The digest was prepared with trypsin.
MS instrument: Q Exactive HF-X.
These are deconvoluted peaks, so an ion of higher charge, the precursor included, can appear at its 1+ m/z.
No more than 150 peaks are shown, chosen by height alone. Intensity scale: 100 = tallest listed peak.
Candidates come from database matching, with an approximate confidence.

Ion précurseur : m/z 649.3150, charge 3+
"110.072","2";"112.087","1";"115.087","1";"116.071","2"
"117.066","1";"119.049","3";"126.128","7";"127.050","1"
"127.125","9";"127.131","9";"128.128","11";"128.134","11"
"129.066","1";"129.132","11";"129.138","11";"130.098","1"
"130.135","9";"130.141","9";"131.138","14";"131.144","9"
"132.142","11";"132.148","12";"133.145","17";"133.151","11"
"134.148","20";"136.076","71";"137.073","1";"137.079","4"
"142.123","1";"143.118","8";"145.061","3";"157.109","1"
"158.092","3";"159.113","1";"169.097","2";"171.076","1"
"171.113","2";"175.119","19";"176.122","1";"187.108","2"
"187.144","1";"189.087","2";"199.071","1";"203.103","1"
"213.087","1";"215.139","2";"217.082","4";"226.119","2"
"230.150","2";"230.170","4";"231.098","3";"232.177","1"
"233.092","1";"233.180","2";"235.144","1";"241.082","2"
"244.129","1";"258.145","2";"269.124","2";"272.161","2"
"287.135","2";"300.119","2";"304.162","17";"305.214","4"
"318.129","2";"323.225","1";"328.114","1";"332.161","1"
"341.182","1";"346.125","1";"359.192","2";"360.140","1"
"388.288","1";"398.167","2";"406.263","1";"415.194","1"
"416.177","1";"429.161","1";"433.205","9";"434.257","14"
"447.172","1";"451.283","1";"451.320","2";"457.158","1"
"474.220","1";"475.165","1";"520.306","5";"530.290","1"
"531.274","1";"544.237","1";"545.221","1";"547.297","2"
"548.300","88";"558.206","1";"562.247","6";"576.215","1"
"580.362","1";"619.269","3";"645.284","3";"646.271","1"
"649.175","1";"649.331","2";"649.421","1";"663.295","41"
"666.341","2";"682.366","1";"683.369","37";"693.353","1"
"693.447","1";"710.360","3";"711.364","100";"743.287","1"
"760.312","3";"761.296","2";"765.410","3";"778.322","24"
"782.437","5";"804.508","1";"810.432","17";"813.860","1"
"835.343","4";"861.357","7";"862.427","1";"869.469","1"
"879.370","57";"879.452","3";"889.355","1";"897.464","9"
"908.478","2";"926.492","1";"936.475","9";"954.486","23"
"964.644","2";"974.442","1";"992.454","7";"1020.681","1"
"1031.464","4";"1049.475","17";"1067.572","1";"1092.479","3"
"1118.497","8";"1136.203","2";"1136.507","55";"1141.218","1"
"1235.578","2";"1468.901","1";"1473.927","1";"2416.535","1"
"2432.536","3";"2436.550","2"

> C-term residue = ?
Arginine, written R.

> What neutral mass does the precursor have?
1944.923 Da, which is the difference m/z − 1.00728 multiplied by 3.

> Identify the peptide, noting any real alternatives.
[TMTpro]-ENYVSGITDTEEER
P(correct): 0.99
Competing matches: n/a

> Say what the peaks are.
m/z 112.09: immonium R-NH3
m/z 117.07: int. SG-CO
m/z 126.13: reporter
m/z 127.05: int. SG-H2O
m/z 127.13: reporter
m/z 127.13: reporter
m/z 128.13: reporter
m/z 128.13: reporter
m/z 129.13: reporter
m/z 129.14: reporter
m/z 130.14: reporter
m/z 130.14: reporter
m/z 131.14: reporter
m/z 131.14: reporter
m/z 132.14: reporter
m/z 132.15: reporter
m/z 133.15: reporter
m/z 133.15: reporter
m/z 134.15: reporter
m/z 136.08: immonium Y
m/z 137.08: immonium Y isotope
m/z 143.12: int. GI-CO
m/z 145.06: int. SG
m/z 157.11: y1-H2O
m/z 158.09: y1-NH3
m/z 159.11: int. VS-CO
m/z 169.10: int. VS-H2O
m/z 171.11: int. GI
m/z 175.12: y1
m/z 176.12: y1 isotope
m/z 187.11: int. VS
m/z 187.14: int. IT-CO
m/z 189.09: int. TD-CO
m/z 199.07: int. TD-H2O
m/z 203.10: int. TE-CO
m/z 213.09: int. TE-H2O
m/z 215.14: int. IT
m/z 217.08: int. TD
m/z 226.12: int. VSG-H2O
m/z 231.10: int. TE
m/z 244.13: int. VSG
m/z 258.15: int. SGI
m/z 272.16: int. GIT
m/z 287.14: y2-NH3
m/z 300.12: int. TDT-H2O
m/z 304.16: y2
m/z 305.21: cleaved tag
m/z 318.13: int. TDT
m/z 328.11: int. DTE-H2O
m/z 346.13: int. DTE
m/z 359.19: int. SGIT
m/z 360.14: int. TEE
m/z 406.26: a1
m/z 415.19: y3-H2O
m/z 416.18: y3-NH3
m/z 433.21: y3
m/z 434.26: b1
m/z 447.17: int. TDTE
m/z 475.17: int. DTEE
m/z 520.31: a2
m/z 530.29: b2-H2O
m/z 531.27: b2-NH3
m/z 544.24: y4-H2O
m/z 545.22: y4-NH3
m/z 548.30: b2
m/z 562.25: y4
m/z 645.28: y5-H2O
m/z 646.27: y5-NH3
m/z 663.30: y5
m/z 683.37: a3
m/z 693.35: b3-H2O
m/z 711.36: b3
m/z 760.31: y6-H2O
m/z 761.30: y6-NH3
m/z 778.32: y6
m/z 782.44: a4
m/z 810.43: b4
m/z 861.36: y7-H2O
m/z 869.47: a5
m/z 879.37: y7
m/z 879.45: b5-H2O
m/z 897.46: b5
m/z 926.49: a6
m/z 936.48: b6-H2O
m/z 954.49: b6
m/z 974.44: y8-H2O
m/z 992.45: y8
m/z 1031.46: y9-H2O
m/z 1049.48: y9
m/z 1067.57: b7
m/z 1118.50: y10-H2O
m/z 1136.51: y10
m/z 1235.58: y11

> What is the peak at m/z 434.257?
mz=434.257; ion=b1; description=the first residue (E), charge 1+

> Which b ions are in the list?
b1, b2, b3, b4, b5, b6 and b7.

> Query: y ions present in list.
y1, y2, y3, y4, y5, y6, y7, y8, y9, y10 and y11.

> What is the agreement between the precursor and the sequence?
Error -0.3 ppm vs. calculated m/z 649.3152.